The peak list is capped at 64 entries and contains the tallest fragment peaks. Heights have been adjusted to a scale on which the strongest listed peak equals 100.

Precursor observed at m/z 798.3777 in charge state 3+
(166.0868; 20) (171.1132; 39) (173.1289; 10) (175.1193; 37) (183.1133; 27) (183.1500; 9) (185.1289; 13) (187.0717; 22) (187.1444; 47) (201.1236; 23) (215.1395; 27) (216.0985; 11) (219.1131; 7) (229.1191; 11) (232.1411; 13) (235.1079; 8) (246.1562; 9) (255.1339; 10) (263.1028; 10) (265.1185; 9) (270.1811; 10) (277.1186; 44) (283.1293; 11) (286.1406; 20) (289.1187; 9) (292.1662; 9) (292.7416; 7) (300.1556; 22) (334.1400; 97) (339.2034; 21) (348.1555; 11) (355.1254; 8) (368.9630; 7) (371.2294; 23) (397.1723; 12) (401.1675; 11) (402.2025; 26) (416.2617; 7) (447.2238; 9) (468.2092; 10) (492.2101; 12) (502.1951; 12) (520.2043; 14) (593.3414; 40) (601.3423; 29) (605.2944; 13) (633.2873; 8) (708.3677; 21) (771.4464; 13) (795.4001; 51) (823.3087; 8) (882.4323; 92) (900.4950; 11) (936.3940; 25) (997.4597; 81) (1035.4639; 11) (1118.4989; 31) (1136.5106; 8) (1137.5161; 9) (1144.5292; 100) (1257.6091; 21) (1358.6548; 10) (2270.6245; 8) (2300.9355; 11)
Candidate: YKDEDGDLVTIFDSSDLSFAR (confidence 0.99)
Molecular formula: C105H157N25O39
Precursor mass error: +1.8 ppm
Share of listed intensity explained: 56%
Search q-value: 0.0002
Neutral mass: 2392.111 Da
Peaks accounted for: 173.13 (internal-VT-CO), 175.12 (y1), 183.11 (internal-VT-H2O), 187.14 (internal-TI-CO), 201.12 (internal-VT), 215.14 (internal-TI), 219.11 (internal-FA), 229.12 (internal-DL), 235.11 (internal-SF), 246.16 (y2), 263.10 (internal-FD), 286.14 (internal-GDL), 292.17 (b2), 401.17 (internal-DGDL), 593.34 (y5), 708.37 (y6), 795.40 (y7), 823.31 (b7), 882.43 (y8), 936.39 (b8), 997.46 (y9), 1035.46 (b9), 1118.50 (b10-H2O), 1136.51 (b10), 1137.52 (b10 iso1), 1144.53 (y10), 1257.61 (y11), 1358.65 (y12)

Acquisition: Cleaved with trypsin. Acquisition was done on Q Exactive.